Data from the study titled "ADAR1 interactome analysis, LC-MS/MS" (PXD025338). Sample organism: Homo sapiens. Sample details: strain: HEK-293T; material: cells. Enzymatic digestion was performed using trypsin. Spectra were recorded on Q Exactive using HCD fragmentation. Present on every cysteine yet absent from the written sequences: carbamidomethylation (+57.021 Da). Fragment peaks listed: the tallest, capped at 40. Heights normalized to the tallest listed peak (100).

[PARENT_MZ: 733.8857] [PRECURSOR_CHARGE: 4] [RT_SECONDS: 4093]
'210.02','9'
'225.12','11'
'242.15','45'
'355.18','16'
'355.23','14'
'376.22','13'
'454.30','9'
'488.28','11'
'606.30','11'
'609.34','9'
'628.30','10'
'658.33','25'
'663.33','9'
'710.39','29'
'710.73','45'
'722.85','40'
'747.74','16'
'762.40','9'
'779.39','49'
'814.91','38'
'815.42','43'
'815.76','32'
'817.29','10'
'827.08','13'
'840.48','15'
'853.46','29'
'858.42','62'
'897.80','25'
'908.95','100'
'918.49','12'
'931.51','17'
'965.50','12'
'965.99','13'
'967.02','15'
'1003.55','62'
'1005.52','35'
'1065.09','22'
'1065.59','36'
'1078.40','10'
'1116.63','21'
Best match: LQLVKEEYITSALESTEEKLHDAASK - 0.99
Molecular formula: C128H210N32O46
Bond coverage: 13 of 25
Protein: Kinesin-like protein KIF11 (KIF11, P52732)
Precursor neutral mass: 2931.514 Da
Order not shown by the fragments: L1-Q2, K5-E7, S15-L20, H21-D22, A23-K26
Peak assignments:
  225.12 b2-NH3
  242.15 b2
  355.23 b3
  376.22 y4
  454.30 b4
  606.30 y17+++
  609.34 b10++
  628.30 y6
  658.33 y12++
  722.85 y13++
  779.39 y14++
  814.91 y15++
  815.42 y15++ M+1
  827.08 y22+++
  840.48 b7
  858.42 y16++
  897.80 y24+++
  908.95 y17++
  1003.55 b8
  1116.63 b9